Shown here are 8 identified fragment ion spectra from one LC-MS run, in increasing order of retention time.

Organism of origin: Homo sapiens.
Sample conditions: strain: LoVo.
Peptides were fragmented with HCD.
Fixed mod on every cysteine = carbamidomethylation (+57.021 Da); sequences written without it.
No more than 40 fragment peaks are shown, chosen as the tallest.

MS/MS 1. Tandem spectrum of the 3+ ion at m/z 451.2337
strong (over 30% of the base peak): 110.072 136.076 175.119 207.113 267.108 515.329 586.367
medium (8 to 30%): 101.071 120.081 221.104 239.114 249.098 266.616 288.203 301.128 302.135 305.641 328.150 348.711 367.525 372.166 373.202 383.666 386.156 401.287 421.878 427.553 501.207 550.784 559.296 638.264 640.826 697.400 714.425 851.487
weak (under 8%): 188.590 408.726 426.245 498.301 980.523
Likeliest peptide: AYHEHQANLLR (prob. 99%)
Calculated mass: 1350.6793 Da
Protein: Splicing factor, proline- and glutamine-rich (SFPQ, P23246)
Position in protein: 526-536
Peaks accounted for: 136.076 imm(Y), 110.072 imm(H), 207.113 a2, 515.329 y4, 175.119 y1, 586.367 y5, 267.108 internal HE, 559.296 y9(2+), 101.071 imm(Q), 851.487 y7, 383.666 b6(2+), 714.425 y6, 249.098 internal HE-18, 288.203 y2, 401.287 y3, 697.400 y6-17, 239.114 internal HE-28, 372.166 b3, 301.128 internal YH, 373.202 y9(3+), 638.264 b5, 550.784 y9-17(2+), 427.553 y10(3+), 640.826 y10(2+), 501.207 b4, 498.301 y4-17, 980.523 y8, 426.245 y7(2+)

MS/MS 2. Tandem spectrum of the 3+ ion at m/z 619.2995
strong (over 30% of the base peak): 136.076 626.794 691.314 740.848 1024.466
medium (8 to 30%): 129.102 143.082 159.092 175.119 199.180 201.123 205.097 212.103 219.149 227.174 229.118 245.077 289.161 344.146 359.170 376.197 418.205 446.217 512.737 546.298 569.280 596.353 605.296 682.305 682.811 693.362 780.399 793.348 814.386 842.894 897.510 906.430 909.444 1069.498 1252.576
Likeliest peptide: (carb)-KGFVEDLDESFKENR (prob. 99%)
Calculated mass: 1854.8748 Da
Protein: Protein disulfide-isomerase TMX3 (TMX3, Q96JJ7)
Position in protein: 25-39
Peaks accounted for: 691.314 y11(2+), 740.848 y12(2+), 626.794 y10(2+), 1024.466 y8, 359.170 b3-17, 289.161 y2, 780.399 y6, 569.280 y9(2+), 842.894 y14(2+), 909.444 y7, 682.811 y11-18(2+)+i, 682.305 y11-18(2+), 175.119 y1, 814.386 y13(2+), 546.298 y4, 418.205 y3, 245.077 internal ED, 1252.576 y10, 344.146 internal VED, 201.123 internal VE-28, 693.362 y5, 212.103 b2-17, 376.197 b3, 229.118 internal VE, 512.737 y8(2+), 205.097 internal GF, 446.217 y7-18(2+)

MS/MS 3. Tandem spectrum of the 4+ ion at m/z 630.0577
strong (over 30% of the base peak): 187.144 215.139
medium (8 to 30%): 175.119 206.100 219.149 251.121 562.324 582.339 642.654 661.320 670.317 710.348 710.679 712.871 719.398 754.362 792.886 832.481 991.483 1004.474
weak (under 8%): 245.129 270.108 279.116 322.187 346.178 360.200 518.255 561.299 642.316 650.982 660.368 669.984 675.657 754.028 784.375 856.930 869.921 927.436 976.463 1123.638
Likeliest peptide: (carb)-TIMFGPDKCGEDYKLHFIFR (prob. 99%)
Calculated mass: 2516.1981 Da
Protein: Calnexin (CANX, P27824)
Position in protein: 186-205
Peaks accounted for: 719.398 y5, 832.481 y6, 792.886 y12(2+), 562.324 y8(2+), 710.679 y17(3+)+i, 661.320 y16(3+), 712.871 y11(2+), 582.339 y4, 754.362 y18(3+)+i, 991.483 y16(2+), 710.348 y17(3+), 642.654 y15(3+)+i, 175.119 y1, 642.316 y15(3+), 1123.638 y8, 360.200 y5(2+), 856.930 y13(2+), 322.187 y2, 754.028 y18(3+), 784.375 y12-17(2+), 270.108 internal GPD

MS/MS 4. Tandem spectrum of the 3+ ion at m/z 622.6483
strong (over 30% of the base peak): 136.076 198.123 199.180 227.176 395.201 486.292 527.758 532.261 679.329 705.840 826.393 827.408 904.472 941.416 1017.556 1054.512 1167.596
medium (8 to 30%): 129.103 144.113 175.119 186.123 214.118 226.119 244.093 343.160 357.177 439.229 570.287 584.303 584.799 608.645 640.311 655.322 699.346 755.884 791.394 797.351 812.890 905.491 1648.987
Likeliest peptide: (carb)-KANVNEILDFFHGYR (prob. 99%)
Calculated mass: 1864.9220 Da
Protein: RNA-binding protein 12B (RBM12B, Q8IXT5)
Position in protein: 935-949
Peaks accounted for: 1054.512 y8, 199.180 internal IL-28, 941.416 y7, 227.176 internal IL, 395.201 y3, 826.393 y6, 679.329 y5, 532.261 y4, 705.840 y11(2+), 527.758 y8(2+), 1167.596 y9, 136.076 imm(Y), 226.119 b2-17, 244.093 internal NE, 186.123 internal NV-28, 357.177 internal NEI, 214.118 internal NV, 439.229 b4-17, 584.799 y9(2+)+i, 175.119 y1, 699.346 b6, 584.303 y9(2+), 755.884 b13-18(2+), 144.113 a1, 343.160 internal VNE, 640.311 y10-17(2+)

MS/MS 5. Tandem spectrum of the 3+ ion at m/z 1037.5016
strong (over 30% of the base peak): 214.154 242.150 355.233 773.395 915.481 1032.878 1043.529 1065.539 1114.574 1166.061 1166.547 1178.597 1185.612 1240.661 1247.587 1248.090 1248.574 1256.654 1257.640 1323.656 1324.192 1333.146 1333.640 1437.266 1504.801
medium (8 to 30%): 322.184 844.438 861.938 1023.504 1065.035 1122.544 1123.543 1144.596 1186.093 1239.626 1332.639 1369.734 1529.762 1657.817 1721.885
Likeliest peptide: (carb)-SSTKGLYSDTELQQCLAAAQAASQHVFR (prob. 99%)
Calculated mass: 3109.4887 Da
Protein: Exosome complex component RRP46 (EXOSC5, Q9NQT4)
Position in protein: 195-222
Peaks accounted for: 1114.574 y10, 1248.090 y22(2+)+i, 1333.640 y24(2+)+2i, 1185.612 y11, 1256.654 y12, 1043.529 y9, 1323.656 y24-18(2+), 915.481 y8, 1247.587 y22(2+), 242.150 internal LQ, 1333.146 y24(2+)+i, 214.154 internal LQ-28, 773.395 y6, 1166.061 y21(2+), 1065.539 y19(2+)+i, 322.184 y2, 1332.639 y24(2+), 844.438 y7, 1122.544 y20(2+), 1657.817 y15, 1529.762 y14, 1065.035 y19(2+), 1369.734 y13, 1239.626 y12-17

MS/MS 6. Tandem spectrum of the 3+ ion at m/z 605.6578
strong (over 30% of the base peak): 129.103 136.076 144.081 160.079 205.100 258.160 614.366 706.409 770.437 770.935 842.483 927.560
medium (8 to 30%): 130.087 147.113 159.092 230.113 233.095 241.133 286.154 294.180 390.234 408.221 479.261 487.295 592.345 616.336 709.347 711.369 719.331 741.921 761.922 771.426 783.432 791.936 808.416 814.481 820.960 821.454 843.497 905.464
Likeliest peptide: (carb)-MTGAAEQIKHILANFK (prob. 99%)
Calculated mass: 1813.9509 Da
Peaks accounted for: 770.935 y14(2+)+i, 842.483 y7, 770.437 y14(2+), 706.409 y12(2+), 129.103 y1-18, 147.113 y1, 479.261 y4, 294.180 y2, 592.345 y5, 408.221 y3, 820.960 y15(2+), 230.113 internal TGA, 741.921 y13(2+), 130.087 y1-17, 761.922 y14-17(2+)

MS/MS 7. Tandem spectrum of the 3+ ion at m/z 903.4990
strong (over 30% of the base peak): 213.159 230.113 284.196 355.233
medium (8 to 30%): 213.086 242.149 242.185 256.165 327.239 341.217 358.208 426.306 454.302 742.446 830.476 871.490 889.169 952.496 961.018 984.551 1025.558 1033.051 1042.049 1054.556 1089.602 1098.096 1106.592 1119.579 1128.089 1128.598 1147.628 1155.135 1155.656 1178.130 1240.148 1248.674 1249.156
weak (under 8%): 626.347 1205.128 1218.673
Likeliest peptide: VLAAVYK(carb)ALSDHHIYLEGTLLKPN (prob. 90%)
Calculated mass: 2707.4697 Da
Protein: Fructose-bisphosphate aldolase A (ALDOA, P04075)
Position in protein: 209-232
Peaks accounted for: 230.113 y2, 213.159 b2, 284.196 b3, 355.233 b4, 358.208 y3, 1147.628 y10, 454.302 b5, 327.239 a4, 1128.598 y19(2+)+i, 242.149 internal AAV, 961.018 y17(2+), 213.086 y2-17, 256.165 internal LAA, 871.490 y8, 742.446 y7, 1248.674 y22(2+), 952.496 y17-17(2+), 1128.089 y19(2+), 242.185 internal LK, 1240.148 y22-17(2+), 426.306 a5

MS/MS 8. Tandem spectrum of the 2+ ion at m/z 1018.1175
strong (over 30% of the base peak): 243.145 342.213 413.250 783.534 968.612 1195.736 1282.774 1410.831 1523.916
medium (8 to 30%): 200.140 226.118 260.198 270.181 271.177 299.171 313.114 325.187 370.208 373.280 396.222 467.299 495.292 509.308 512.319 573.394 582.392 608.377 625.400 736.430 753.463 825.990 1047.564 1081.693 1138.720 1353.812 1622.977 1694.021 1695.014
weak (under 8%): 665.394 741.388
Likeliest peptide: (carb)-AKVAVLGASGGIGQPLSLLLK (prob. 98%)
Calculated mass: 2034.2201 Da
Protein: Malate dehydrogenase, mitochondrial (MDH2, P40926)
Position in protein: 25-45
Peaks accounted for: 1410.831 y15, 783.534 y7, 1523.916 y16, 243.145 b2, 342.213 b3, 1282.774 y13, 1195.736 y12, 413.250 b4, 968.612 y9, 512.319 b5, 495.292 b5-17, 1353.812 y14, 396.222 b4-17, 325.187 b3-17, 1695.014 y18+i, 1138.720 y11, 1694.021 y18, 573.394 y5, 299.171 internal IGQ, 260.198 y2, 608.377 b6-17, 1622.977 y17, 270.181 internal VAV, 373.280 y3, 226.118 b2-17, 625.400 b6, 1081.693 y10, 736.430 b8-17, 753.463 b8, 665.394 b7-17